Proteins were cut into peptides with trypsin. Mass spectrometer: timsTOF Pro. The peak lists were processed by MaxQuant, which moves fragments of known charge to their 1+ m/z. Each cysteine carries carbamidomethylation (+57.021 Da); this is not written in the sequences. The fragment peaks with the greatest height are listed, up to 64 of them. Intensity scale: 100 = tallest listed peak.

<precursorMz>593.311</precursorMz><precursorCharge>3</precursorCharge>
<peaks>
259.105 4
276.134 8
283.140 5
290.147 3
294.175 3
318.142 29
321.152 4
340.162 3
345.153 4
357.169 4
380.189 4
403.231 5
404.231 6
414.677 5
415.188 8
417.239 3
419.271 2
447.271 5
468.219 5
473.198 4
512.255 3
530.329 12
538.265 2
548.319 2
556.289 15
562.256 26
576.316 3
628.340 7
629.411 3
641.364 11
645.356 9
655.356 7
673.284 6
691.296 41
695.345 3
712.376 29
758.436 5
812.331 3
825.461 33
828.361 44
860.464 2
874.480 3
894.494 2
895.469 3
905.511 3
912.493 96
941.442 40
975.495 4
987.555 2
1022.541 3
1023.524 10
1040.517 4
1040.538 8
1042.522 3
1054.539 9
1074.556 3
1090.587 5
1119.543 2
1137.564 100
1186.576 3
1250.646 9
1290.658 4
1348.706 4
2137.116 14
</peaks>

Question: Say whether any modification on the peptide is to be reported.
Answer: No, nothing to report.

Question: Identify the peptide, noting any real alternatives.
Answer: PGYIPIPVLHEGSENR - 99%

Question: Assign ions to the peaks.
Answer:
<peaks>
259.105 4 [?]
276.134 8 [?]
283.140 5 [?]
290.147 3 [a3]
294.175 3 [?]
318.142 29 [b3]
321.152 4 [?]
340.162 3 [?]
345.153 4 [?]
357.169 4 [?]
380.189 4 [?]
403.231 5 [?]
404.231 6 [?]
414.677 5 [y7^2]
415.188 8 [?]
417.239 3 [?]
419.271 2 [?]
447.271 5 [PVLH internal]
468.219 5 [?]
473.198 4 [?]
512.255 3 [y9-17^2]
530.329 12 [?]
538.265 2 [?]
548.319 2 [?]
556.289 15 [?]
562.256 26 [y5]
576.316 3 [PVLHE internal]
628.340 7 [b12-18^2]
629.411 3 [?]
641.364 11 [b6]
645.356 9 [?]
655.356 7 [?]
673.284 6 [y6-18]
691.296 41 [y6]
695.345 3 [?]
712.376 29 [?]
758.436 5 [?]
812.331 3 [?]
825.461 33 [?]
828.361 44 [y7]
860.464 2 [?]
874.480 3 [?]
894.494 2 [?]
895.469 3 [?]
905.511 3 [?]
912.493 96 [?]
941.442 40 [y8]
975.495 4 [?]
987.555 2 [?]
1022.541 3 [?]
1023.524 10 [?]
1040.517 4 [y9]
1040.538 8 [?]
1042.522 3 [?]
1054.539 9 [?]
1074.556 3 [?]
1090.587 5 [?]
1119.543 2 [y10-18]
1137.564 100 [y10]
1186.576 3 [?]
1250.646 9 [y11]
1290.658 4 [?]
1348.706 4 [?]
2137.116 14 [?]
</peaks>

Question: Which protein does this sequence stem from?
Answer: BAG family molecular chaperone regulator 3 (Bag3, Q9JLV1), residues 93 to 108.